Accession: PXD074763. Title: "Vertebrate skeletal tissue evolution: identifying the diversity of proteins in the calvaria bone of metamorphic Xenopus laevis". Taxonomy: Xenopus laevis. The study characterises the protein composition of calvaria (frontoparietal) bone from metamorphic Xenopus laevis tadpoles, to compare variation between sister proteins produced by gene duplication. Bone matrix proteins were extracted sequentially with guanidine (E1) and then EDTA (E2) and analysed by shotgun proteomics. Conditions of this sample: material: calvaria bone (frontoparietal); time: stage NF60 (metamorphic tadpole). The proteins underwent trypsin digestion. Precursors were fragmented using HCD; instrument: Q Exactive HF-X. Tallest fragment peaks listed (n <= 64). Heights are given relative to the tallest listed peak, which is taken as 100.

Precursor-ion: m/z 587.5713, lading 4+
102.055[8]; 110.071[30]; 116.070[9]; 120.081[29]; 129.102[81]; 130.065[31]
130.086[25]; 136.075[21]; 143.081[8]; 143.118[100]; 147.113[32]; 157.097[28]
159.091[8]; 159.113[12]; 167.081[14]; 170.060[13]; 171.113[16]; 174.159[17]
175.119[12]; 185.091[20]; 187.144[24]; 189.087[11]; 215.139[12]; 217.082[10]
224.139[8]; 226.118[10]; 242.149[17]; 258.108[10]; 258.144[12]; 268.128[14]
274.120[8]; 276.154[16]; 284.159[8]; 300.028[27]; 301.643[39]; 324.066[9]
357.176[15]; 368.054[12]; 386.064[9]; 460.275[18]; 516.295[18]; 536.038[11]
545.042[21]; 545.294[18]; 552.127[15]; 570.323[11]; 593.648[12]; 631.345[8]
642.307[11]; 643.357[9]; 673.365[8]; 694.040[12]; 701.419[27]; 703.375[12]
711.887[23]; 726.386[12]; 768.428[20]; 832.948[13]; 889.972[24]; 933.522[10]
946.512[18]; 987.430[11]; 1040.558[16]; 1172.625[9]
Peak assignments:
* 102.055 = imm. E
* 110.071 = imm. H
* 129.102 = y1-H2O
* 130.086 = y1-NH3
* 143.118 = a2
* 147.113 = y1
* 157.097 = internal PS-CO
* 167.081 = internal PS-H2O
* 171.113 = b2
* 185.091 = internal PS
* 187.144 = internal TL-CO
* 189.087 = internal ST
* 215.139 = internal TL
* 242.149 = internal IQ
* 258.144 = y2-H2O
* 276.154 = y2
* 357.176 = internal LNE
* 460.275 = y4
* 545.042 = y19^4
* 545.294 = y19^4 13C
* 570.323 = y5-H2O
* 593.648 = y15^3
* 631.345 = y16^3
* 642.307 = internal PSTLNE
* 643.357 = y11^2
* 694.040 = y18^3
* 701.419 = y6
* 703.375 = y12-NH3^2
* 711.887 = y12^2
* 726.386 = y19^3
* 768.428 = y13^2
* 832.948 = y14^2
* 889.972 = y15^2
* 946.512 = y16^2
* 1040.558 = y18^2
* 1172.625 = y10
Match: GLPSTLNELHLDNNKIQAIEK (99%)
Molecular formula: C102H171N29O34
Theoretical neutral mass: 2346.2543 Da
Mass error: +0.8 ppm
Explained intensity: 65%
Backbone bonds with an ion: 13 of 20
Source protein: Biglycan (bgn, Q9IB75)
Position in protein: 226-246
Organism: Xenopus laevis
Observed mass: 2346.256 Da
Order not fixed by the main ion series: G1-L2, S4-T5, D12-K15, I16-Q17, A18-I19